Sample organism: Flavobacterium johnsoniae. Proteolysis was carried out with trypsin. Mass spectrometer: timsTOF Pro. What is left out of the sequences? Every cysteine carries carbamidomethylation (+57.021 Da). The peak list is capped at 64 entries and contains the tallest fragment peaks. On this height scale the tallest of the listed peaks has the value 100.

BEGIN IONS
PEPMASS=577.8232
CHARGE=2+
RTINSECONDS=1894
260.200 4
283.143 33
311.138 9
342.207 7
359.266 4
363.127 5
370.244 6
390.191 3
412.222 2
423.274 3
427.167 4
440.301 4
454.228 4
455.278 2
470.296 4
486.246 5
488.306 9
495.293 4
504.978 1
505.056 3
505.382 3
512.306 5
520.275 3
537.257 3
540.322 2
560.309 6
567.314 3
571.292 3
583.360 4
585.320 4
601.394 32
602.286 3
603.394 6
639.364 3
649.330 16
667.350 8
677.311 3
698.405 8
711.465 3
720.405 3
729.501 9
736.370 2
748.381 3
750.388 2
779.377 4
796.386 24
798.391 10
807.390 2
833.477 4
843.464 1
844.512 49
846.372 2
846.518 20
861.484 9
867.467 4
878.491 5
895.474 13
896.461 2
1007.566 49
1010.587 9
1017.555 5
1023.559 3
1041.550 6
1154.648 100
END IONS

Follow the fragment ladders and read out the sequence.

With a charge of 2+, the precursor at m/z 577.8232 amounts to 1153.632 Da as a neutral molecule.

Beginning at water plus a proton (19.018), read the y ions from the C-terminus:
y2 260.200: +241.182 = maybe K + L/I; order not shown
y3 359.266: +99.066 = V
y4 488.306: +129.040 = E
y5 601.394: +113.088 = L/I
y6 729.501: +128.107 = K
y7 844.512: +115.011 = D
y8 1007.566: +163.054 = Y
Going from the last y ion to the whole peptide (MH+): 147.07 = F

Series: b; read from: N-terminus; start: a proton (1.007):
b2 311.138: +310.131 = maybe F + Y; order not shown
b(n) 667.350: +356.212 = an unread stretch
b(n) 796.386: +129.036 = E
Remainder from the last b ion to MH+ minus water: 340.24 = an unread stretch

These steps get as far as FYDKLEV(241.182 Da), leaving the gaps open. Read L as L or I.

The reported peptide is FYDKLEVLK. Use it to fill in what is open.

- LK: calculated 241.179, observed 241.182
The whole peptide comes to 1153.638 Da, against 1153.632 measured.

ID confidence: 0.99
Fragment annotation: 260.200 -> y2 +LK, 359.266 -> y3 +V, 488.306 -> y4 +E, 601.394 -> y5 +L, 729.501 -> y6 +K, 844.512 -> y7 +D, 1007.566 -> y8 +Y, 311.138 -> b2 +FY, 667.350 -> b5 +DKL, 796.386 -> b6 +E, 470.296 -> y4-H2O, 711.465 -> y6-H2O, 495.293 -> y8-H2O²⁺, 649.330 -> b5-H2O, 390.191 -> b6-NH3²⁺, 283.143 -> a2, 1154.648 -> prec, 520.275 -> int YDKL